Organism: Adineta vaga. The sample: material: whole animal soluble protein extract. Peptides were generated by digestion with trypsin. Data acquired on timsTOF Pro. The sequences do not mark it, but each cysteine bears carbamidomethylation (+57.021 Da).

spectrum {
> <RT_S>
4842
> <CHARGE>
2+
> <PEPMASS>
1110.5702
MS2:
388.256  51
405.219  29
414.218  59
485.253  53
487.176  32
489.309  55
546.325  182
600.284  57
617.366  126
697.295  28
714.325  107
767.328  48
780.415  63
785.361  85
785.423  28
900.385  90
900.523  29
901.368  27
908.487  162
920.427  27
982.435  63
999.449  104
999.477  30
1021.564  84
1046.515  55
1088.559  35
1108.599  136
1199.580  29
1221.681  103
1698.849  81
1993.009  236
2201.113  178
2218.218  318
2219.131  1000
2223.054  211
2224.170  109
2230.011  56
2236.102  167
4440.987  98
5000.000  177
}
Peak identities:
1993.009,y19
546.325,y6
908.487,y9
1108.599,y11
617.366,y7
714.325,b6
999.449,b9
1221.681,y12
900.385,b8
785.361,b7
1021.564,y10
780.415,y8
982.435,b9-NH3
414.218,b3
600.284,b5
489.309,y5
485.253,b4
388.256,y4
1199.580,b11
697.295,b6-NH3
Rank 1: NIWADNADVISLQYAGTGALK
Match confidence: near certain, 99%
Monoisotopic mass: 2219.1222 Da; Precursor error: +1.6 ppm; Matched intensity: 41%; Bonds covered: 16 of 20; Observed mass: 2219.126 Da